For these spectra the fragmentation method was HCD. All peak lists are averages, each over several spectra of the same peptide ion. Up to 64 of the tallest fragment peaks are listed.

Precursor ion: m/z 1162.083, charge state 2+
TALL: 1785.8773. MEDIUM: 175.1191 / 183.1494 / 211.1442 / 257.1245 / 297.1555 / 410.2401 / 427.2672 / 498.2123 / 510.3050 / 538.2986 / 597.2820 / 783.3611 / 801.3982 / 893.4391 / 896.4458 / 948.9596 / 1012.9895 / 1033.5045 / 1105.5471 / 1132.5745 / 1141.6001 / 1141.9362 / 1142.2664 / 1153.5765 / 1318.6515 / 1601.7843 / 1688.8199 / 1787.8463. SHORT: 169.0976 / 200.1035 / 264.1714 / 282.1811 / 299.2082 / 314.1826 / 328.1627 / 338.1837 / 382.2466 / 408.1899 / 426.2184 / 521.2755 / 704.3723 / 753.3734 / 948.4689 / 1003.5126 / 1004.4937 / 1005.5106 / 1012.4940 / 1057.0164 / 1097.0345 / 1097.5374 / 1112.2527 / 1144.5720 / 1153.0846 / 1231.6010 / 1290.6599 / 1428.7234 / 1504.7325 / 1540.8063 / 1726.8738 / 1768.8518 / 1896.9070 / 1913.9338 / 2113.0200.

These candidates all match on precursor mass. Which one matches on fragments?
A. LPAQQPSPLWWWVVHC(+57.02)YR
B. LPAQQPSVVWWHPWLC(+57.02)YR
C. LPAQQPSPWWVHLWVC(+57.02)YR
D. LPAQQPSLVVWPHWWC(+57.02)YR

Candidate C. Matched b and y ion counts: 17 for A, 16 for B, 27 for C and 16 for D.

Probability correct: 99%
Peak identities: 175.12 y1 | 338.18 y2 | 498.21 y3 | 597.28 y4 | 783.36 y5 | 896.45 y6 | 1033.50 y7 | 1132.57 y8 | 1318.65 y9 | 1504.73 y10 | 1601.78 y11 | 801.40 y11(2+) | 1688.82 y12 | 1785.88 y13 | 893.44 y13(2+) | 1913.93 y14 | 2113.02 y16 | 1057.02 y16(2+) | 1105.55 y17(2+) | 211.14 b2 | 282.18 b3 | 410.24 b4 | 538.30 b5 | 1005.51 b9 | 1290.66 b11 | 1540.81 b13 | 1726.87 b14 | 1768.85 y13-NH3 | 1896.91 y14-NH3 | 948.47 y14-H2O(2+) | 948.96 y14-NH3(2+) | 1012.49 y15-H2O(2+) | 1012.99 y15-NH3(2+) | 1097.03 y17-NH3(2+) | 264.17 b3-H2O | 521.28 b5-NH3 | 704.37 b7-H2O | 183.15 a2 | 382.25 a4 | 510.31 a5 | 1153.08 precursor-H2O(2+) | 1153.58 precursor-NH3(2+) | 169.10 int(PA) | 200.10 int(AQ) | 257.12 int(QQ) | 297.16 int(PAQ) | 328.16 int(AQQ) | 753.37 int(PSPWWV) | 1097.54 y17-NH3(2+) M+1